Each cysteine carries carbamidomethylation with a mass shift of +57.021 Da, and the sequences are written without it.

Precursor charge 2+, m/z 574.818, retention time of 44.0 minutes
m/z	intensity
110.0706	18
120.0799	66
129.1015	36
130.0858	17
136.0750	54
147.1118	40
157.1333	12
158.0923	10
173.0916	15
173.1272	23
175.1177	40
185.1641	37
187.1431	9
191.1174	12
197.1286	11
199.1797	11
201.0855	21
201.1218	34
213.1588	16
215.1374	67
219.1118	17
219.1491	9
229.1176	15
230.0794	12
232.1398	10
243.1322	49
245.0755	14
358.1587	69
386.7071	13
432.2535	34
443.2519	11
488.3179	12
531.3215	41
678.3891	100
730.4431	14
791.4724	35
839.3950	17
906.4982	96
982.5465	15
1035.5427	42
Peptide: IEDIFVTVGR - high
Elemental formula: C52H85N13O16 | Theoretical neutral mass: 1147.6237 Da | Matched intensity: 63% | Backbone bonds with an ion: 8 of 9 | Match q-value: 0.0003 | Measured neutral mass: 1147.621 Da
Peak annotations: {"imm F": 120.0799, "y1-NH3": 158.0923, "int(VT-CO)": 173.1272, "y1": 175.1177, "int(VT)": 201.1218, "a2": 215.1374, "int(DI)": 229.1176, "y2": 232.1398, "b2": 243.1322, "int(ED)": 245.0755, "b3": 358.1587, "y4": 432.2535, "y5": 531.3215, "y6": 678.3891, "y7": 791.4724, "y8": 906.4982, "y9": 1035.5427}

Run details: The sample was digested using trypsin. Fragment spectra were generated by HCD and measured on Orbitrap Exploris 480.